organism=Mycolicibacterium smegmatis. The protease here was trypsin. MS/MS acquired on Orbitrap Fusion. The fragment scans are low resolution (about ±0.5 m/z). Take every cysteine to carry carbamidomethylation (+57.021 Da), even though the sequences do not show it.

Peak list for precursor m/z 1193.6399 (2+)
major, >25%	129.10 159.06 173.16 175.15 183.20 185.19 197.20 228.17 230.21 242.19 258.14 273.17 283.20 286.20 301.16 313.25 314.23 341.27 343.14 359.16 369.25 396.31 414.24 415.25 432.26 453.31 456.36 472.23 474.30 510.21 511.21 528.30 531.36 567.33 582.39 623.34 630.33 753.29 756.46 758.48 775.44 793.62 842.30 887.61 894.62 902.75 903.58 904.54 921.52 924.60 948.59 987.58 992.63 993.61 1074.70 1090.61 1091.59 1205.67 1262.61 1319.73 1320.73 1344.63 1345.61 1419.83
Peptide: TAGALGGIDIVVNNVAYQRPTEK
Posterior probability: 0.99
Mass error: +0.0 ppm
Bond coverage: 13 of 22
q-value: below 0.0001
Residues the ladder does not order: T1-A2, I8-D9, I10-V12, N14-V15, P20-K23
Peak annotations: 129.10 (y1-H2O), 173.16 (b2), 230.21 (b3), 283.20 (b4-H2O), 301.16 (b4), 396.31 (b5-H2O), 414.24 (b5), 453.31 (b6-H2O), 474.30 (y4), 528.30 (b7), 630.33 (y5), 756.46 (b9), 758.48 (y6), 921.52 (y7), 992.63 (y8), 993.61 (y8 13C), 1074.70 (y9-NH3), 1205.67 (y10), 1319.73 (y11), 1320.73 (y11 13C)